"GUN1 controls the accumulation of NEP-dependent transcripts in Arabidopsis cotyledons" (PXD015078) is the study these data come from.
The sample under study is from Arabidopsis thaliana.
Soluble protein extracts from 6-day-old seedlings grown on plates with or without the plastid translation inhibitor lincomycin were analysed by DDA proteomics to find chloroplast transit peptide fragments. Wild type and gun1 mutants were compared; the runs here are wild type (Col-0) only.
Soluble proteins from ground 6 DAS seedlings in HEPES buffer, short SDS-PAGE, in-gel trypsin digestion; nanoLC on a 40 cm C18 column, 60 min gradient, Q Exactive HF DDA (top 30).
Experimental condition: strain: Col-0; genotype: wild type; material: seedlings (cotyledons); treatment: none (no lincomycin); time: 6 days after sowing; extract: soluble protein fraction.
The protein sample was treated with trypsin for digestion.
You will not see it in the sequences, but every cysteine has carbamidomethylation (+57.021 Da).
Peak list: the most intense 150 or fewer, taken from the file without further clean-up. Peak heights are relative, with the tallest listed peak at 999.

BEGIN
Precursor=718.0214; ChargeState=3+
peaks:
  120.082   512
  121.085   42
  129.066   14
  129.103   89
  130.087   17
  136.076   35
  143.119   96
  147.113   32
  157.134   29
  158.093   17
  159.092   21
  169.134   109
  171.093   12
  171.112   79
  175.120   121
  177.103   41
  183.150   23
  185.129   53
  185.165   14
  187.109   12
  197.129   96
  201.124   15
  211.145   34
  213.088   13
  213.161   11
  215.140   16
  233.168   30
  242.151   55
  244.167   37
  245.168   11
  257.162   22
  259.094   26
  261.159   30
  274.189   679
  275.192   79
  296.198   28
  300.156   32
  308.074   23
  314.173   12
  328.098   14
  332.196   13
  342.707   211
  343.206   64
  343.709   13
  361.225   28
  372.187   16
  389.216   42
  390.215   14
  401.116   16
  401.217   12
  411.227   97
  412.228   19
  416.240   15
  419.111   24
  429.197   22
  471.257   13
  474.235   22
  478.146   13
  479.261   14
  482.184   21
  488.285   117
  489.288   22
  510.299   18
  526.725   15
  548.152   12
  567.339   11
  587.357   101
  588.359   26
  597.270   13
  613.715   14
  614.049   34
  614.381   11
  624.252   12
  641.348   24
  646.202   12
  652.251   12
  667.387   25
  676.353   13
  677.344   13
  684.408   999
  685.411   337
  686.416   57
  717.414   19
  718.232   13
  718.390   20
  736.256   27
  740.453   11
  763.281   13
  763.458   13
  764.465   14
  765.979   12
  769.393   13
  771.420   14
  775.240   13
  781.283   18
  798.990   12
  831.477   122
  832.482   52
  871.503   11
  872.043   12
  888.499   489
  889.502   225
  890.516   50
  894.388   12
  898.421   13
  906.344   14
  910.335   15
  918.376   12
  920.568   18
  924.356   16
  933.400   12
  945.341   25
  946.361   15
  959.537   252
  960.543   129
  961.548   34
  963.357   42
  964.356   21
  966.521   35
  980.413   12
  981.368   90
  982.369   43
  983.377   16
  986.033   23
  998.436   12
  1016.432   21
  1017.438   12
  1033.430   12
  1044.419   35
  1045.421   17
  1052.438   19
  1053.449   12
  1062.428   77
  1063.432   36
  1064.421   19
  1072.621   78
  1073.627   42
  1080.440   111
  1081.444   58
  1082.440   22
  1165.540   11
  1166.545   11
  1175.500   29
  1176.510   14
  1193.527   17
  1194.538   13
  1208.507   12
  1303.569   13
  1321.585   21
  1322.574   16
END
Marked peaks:
120.08,imm. F
121.09,imm. F iso1
129.07,internal AG
143.12,a2
157.13,internal LA-28
158.09,y1-17
169.13,internal PV-28
171.11,b2
175.12,y1
185.13,internal LA
185.17,internal VL-28
197.13,internal PV
213.16,internal VL
242.15,internal LAG
257.16,y2-17
259.09,internal EE
274.19,y2
275.19,y2 iso1
296.20,internal PVV
300.16,b3
308.07,internal CM[Oxidation]
314.17,internal VVD
342.71,y6^2
343.21,y6^2 iso1
343.71,y6^2 iso2
372.19,y3-17
389.22,y3
411.23,internal PVVD
412.23,internal PVVD iso1
416.24,y7^2
429.20,b4
471.26,y4-17
488.29,y4
489.29,y4 iso1
510.30,internal PVVDV
587.36,y5
588.36,y5 iso1
667.39,y6-17
684.41,y6
685.41,y6 iso1
686.42,y6 iso2
831.48,y7
832.48,y7 iso1
888.50,y8
889.50,y8 iso1
906.34,b8-18
924.36,b8
959.54,y9
960.54,y9 iso1
961.55,y9 iso2
963.36,b9-18
964.36,b9-18 iso1
981.37,b9
982.37,b9 iso1
983.38,b9 iso2
1052.44,a10
1053.45,a10 iso1
1062.43,b10-18
1063.43,b10-18 iso1
1072.62,y10
1073.63,y10 iso1
1080.44,b10
1081.44,b10 iso1
1082.44,b10 iso2
1193.53,b11
1194.54,b11 iso1
1303.57,b13-18
1321.59,b13
Peptide: GLEECM[Oxidation]STGVLAGFPVVDVR
Certainty: high, 99%
Formula: C92H150N24O31S2; Theoretical neutral mass: 2151.0340 Da; Matched intensity: 81%; Bonds covered: 15 of 19; Order not shown by the fragments: G1-L2, C5-T8